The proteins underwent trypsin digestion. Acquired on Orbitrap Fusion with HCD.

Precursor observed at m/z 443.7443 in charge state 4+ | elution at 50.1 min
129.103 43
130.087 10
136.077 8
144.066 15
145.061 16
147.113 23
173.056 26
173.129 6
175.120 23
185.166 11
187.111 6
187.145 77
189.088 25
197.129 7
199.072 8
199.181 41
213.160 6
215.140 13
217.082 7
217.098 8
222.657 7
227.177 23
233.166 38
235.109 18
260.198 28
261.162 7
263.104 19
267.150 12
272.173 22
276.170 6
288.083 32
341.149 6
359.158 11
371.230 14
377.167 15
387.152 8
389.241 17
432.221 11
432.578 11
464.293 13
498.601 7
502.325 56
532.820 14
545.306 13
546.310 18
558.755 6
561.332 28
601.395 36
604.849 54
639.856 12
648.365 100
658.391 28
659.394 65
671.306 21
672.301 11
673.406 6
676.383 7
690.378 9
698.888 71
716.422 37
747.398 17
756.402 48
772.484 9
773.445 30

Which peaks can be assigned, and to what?
175.12 is y1, 222.66 is y3^2, 233.17 is a2, 261.16 is b2, 432.58 is y11^3, 464.29 is y7^2, 532.82 is y8^2, 561.33 is y9^2, 604.85 is y10^2, 639.86 is y11-NH3^2, 648.37 is y11^2, 690.38 is y12-NH3^2, 698.89 is y12^2, 747.40 is y13-H2O^2, 756.40 is y13^2

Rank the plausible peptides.
IFDTSSGHLIQELRR 0.99

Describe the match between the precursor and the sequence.
The m/z calculates to 443.7417, so the error is +5.9 ppm.

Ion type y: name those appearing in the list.
y1, y3, y7, y8, y9, y10, y11, y12 and y13.

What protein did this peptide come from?
WD repeat domain phosphoinositide-interacting protein 3 (WDR45B, Q5MNZ6), residues 212 to 226.

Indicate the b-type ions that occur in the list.
b2.